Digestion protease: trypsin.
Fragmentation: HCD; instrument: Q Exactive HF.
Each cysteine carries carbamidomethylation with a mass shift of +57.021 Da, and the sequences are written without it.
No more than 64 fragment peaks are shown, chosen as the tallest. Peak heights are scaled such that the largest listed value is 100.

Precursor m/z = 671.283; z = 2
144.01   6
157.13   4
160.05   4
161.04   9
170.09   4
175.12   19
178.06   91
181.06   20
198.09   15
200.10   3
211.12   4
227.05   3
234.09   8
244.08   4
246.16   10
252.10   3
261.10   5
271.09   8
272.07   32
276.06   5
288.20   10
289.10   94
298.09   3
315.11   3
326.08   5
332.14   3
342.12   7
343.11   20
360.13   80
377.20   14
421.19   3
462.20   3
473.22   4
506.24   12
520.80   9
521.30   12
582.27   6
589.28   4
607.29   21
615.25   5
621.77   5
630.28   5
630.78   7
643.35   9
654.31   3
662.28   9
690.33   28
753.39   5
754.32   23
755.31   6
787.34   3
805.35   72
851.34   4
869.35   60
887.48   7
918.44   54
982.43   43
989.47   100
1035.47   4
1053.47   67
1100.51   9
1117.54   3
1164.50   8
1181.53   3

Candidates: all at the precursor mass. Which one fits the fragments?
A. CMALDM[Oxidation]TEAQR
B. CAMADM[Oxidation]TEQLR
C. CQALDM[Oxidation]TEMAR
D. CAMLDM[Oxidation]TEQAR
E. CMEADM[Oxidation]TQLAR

C
b and y ions matched to peaks: 2 for A, 3 for B, 13 for C, 3 for D and 3 for E.

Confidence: confident
Explained peaks: {"175.12": "y1", "200.10": "internal QA", "246.16": "y2", "261.10": "a2", "271.09": "b2-H2O", "272.07": "b2-NH3", "289.10": "b2", "332.14": "a3", "342.12": "b3-H2O", "343.11": "b3-NH3", "360.13": "b3", "377.20": "y3", "473.22": "b4", "506.24": "y4", "582.27": "y10-H2O++", "589.28": "y5-H2O", "607.29": "y5", "662.28": "parent-H2O++", "690.33": "y6-CH4SO", "754.32": "y6", "805.35": "y7-CH4SO", "851.34": "y7-H2O", "869.35": "y7", "918.44": "y8-CH4SO", "982.43": "y8", "989.47": "y9-CH4SO", "1035.47": "y9-H2O", "1053.47": "y9", "1164.50": "y10-NH3", "1181.53": "y10"}